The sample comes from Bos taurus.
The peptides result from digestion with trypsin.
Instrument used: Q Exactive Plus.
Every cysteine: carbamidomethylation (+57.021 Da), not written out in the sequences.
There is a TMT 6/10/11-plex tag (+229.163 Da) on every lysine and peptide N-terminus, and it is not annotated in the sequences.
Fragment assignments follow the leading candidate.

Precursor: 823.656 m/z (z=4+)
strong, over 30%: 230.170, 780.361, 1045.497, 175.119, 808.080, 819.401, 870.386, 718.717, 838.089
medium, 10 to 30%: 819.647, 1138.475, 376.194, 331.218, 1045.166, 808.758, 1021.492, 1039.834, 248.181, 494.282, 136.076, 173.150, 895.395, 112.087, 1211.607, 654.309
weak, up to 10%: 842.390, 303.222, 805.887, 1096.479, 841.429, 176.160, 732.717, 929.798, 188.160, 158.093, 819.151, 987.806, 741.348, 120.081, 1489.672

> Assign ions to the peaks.
y1 175.119
y3 376.194
y6 780.361
y7 895.395
y9 1138.475
y11^2 805.887
y14^3 732.717
y16^2 1211.607
y16^3 808.080
y20^3 987.806
b1 331.218
b2 494.282
b3 654.309
b4 741.348
b5 870.386
b7 1096.479
b10^2 841.429
b12^3 718.717
b15^3 838.089
b17^3 929.798
b20^3 1039.834
y1-NH3 158.093
a1 303.222
a5 842.390
parent-H2O^4 819.151
parent-NH3^4 819.401
imm. R-NH3 112.087
imm. F 120.081
imm. Y 136.076
cleaved tag 230.170
parent-NH3^4 13C 819.647

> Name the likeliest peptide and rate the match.
TYCSEPEKVEKDNEDFQESNR [very high, 99%]

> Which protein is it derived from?
ferroxidase (CP, A0A3Q1NJB1), residues 238 to 258.

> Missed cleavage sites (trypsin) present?
Yes, 2; the enzyme did not cut after K8 and K11.

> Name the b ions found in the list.
b1, b2, b3, b4, b5, b7, b10, b12, b15, b17 and b20.

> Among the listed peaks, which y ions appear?
y1, y3, y6, y7, y9, y11, y14, y16 and y20.